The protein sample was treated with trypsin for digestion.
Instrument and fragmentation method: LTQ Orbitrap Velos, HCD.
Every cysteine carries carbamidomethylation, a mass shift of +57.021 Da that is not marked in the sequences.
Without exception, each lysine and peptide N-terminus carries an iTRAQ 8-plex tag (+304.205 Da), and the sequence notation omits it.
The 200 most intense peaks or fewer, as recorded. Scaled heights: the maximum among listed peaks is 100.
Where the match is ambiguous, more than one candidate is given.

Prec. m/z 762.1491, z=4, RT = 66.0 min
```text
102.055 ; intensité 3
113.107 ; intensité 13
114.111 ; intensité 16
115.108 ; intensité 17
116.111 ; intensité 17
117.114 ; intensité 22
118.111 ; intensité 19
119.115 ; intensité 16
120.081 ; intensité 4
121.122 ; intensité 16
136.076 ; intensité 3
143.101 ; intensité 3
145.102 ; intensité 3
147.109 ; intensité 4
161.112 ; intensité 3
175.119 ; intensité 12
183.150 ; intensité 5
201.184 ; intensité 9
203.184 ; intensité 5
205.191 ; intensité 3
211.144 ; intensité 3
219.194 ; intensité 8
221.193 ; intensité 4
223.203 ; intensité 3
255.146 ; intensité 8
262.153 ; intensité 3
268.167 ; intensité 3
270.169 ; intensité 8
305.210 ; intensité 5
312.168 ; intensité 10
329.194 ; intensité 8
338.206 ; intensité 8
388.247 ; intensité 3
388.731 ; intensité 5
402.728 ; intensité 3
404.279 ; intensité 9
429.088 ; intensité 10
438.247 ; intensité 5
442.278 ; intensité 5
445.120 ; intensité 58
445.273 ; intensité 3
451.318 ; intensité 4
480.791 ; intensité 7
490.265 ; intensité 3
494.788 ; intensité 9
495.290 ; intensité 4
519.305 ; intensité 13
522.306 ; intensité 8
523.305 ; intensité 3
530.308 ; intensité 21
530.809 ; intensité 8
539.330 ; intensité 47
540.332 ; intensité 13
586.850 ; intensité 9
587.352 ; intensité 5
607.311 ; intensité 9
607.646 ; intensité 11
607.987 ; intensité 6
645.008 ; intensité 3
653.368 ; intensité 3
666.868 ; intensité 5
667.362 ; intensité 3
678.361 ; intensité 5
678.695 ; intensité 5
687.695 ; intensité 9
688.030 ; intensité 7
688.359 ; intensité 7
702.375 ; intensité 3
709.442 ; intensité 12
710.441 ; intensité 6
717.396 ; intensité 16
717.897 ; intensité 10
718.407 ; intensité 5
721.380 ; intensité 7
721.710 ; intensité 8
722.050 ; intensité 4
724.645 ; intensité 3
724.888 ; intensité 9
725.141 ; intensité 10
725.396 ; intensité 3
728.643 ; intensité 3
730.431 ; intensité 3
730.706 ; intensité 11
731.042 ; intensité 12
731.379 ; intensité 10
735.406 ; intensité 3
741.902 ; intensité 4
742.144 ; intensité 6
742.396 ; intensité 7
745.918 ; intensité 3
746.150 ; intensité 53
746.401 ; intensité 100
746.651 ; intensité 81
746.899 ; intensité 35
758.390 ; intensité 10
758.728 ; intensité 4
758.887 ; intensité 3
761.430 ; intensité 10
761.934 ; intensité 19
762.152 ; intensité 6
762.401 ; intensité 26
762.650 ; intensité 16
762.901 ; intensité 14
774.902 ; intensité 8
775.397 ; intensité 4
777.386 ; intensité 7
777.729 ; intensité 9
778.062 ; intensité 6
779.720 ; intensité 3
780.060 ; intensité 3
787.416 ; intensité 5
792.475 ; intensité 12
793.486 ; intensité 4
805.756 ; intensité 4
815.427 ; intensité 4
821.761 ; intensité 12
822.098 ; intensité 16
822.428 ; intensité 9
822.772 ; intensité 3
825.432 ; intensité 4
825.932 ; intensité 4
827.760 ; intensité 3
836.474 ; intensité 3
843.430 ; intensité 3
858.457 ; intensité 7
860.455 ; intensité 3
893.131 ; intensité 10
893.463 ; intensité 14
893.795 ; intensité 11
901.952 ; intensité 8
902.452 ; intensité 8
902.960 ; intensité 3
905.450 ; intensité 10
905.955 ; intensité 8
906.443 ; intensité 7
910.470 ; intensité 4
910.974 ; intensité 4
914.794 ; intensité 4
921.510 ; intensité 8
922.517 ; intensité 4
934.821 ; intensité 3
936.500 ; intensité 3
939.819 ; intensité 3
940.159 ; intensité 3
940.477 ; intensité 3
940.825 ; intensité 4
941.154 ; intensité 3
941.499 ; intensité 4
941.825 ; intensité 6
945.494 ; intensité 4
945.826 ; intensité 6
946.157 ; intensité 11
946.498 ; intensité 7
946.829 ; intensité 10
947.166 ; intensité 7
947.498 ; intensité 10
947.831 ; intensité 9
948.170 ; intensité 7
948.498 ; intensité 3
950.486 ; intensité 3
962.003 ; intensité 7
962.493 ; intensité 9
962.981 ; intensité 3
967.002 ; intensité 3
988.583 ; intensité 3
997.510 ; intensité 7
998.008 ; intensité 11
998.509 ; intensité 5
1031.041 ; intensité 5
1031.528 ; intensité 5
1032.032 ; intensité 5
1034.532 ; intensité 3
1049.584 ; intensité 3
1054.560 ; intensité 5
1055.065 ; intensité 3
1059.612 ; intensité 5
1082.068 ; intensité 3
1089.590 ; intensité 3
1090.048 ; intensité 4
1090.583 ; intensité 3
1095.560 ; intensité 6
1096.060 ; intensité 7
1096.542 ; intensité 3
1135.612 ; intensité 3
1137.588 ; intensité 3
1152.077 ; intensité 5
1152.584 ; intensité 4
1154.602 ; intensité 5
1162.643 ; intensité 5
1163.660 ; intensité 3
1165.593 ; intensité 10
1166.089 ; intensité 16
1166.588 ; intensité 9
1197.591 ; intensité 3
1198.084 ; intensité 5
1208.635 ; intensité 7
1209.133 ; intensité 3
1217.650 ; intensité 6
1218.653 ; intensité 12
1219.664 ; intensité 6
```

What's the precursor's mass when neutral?
Using (m/z − 1.00728) × 4, the mass is 3044.567 Da.

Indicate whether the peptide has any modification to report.
Yes, namely oxidation on M17.

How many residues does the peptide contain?
Residues: 24.

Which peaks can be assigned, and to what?
y1 at 175.119 | y3 at 329.194 | y4 at 442.278 | y5 at 539.330 | y5^2 at 270.169 | y7 at 709.442 | b1 at 404.279 | b2 at 519.305 | b3^2 at 338.206 | b4^2 at 402.728 | b5^2 at 438.247 | b6 at 988.583 | b6^2 at 494.788 | b7 at 1059.612 | b7^2 at 530.308 | b8^2 at 586.850 | b9^2 at 666.868 | b10^2 at 717.396 | b11^2 at 774.902 | b13^2 at 910.470 | b13^3 at 607.311 | b14^2 at 967.002 | b14^3 at 645.008 | b15^2 at 1031.041 | b15^3 at 687.695 | b16^2 at 1095.560 | b16^3 at 730.706 | b17^3 at 779.720 | b18^2 at 1197.591 | y2-NH3 at 255.146 | y3-NH3 at 312.168 | y5-NH3 at 522.306 | y8-CH4SO at 792.475 | y9-CH4SO at 921.510 | y10-CH4SO at 1049.584 | y10-NH3 at 1096.542 | y11-CH4SO at 1162.643 | y11-H2O at 1208.635 | b4-NH3 at 787.416 | b5-NH3 at 858.457 | b13-NH3^2 at 901.952 | parent-CH4SO^4 at 746.150 | parent^4 at 762.152 | GIP internal at 268.167 | imm. E at 102.055 | whole tag at 305.210 | reporter at 113.107 | reporter at 114.111 | reporter at 115.108 | reporter at 116.111 | reporter at 117.114 | reporter at 118.111 | reporter at 119.115 | reporter at 121.122 | b6^2 13C at 495.290 | y5-NH3 13C at 523.305 | b7^2 13C at 530.809 | y5 13C at 540.332 | b8^2 13C at 587.352 | b13^3 13C at 607.646 | b13^3 13C2 at 607.987 | b9^2 13C at 667.362 | b15^3 13C at 688.030 | b15^3 13C2 at 688.359 | y7 13C at 710.441 | b10^2 13C at 717.897 | b10^2 13C2 at 718.407 | b16^3 13C at 731.042 | b16^3 13C2 at 731.379 | parent-CH4SO^4 13C at 746.401 | parent-CH4SO^4 13C2 at 746.651 | parent-CH4SO^4 13C3 at 746.899 | b11^2 13C at 775.397 | b17^3 13C at 780.060 | y8-CH4SO 13C at 793.486 | b13-NH3^2 13C at 902.452 | b13-NH3^2 13C2 at 902.960 | b13^2 13C at 910.974 | y9-CH4SO 13C at 922.517 | b15^2 13C at 1031.528 | b15^2 13C2 at 1032.032 | b16^2 13C at 1096.060 | y11-CH4SO 13C at 1163.660 | b18^2 13C at 1198.084

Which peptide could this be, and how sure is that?
VDREALALCTDRDLQEM[Oxidation]GIPLGPR
How sure: 99%

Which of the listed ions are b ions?
b1, b2, b3, b4, b5, b6, b7, b8, b9, b10, b11, b13, b14, b15, b16, b17 and b18.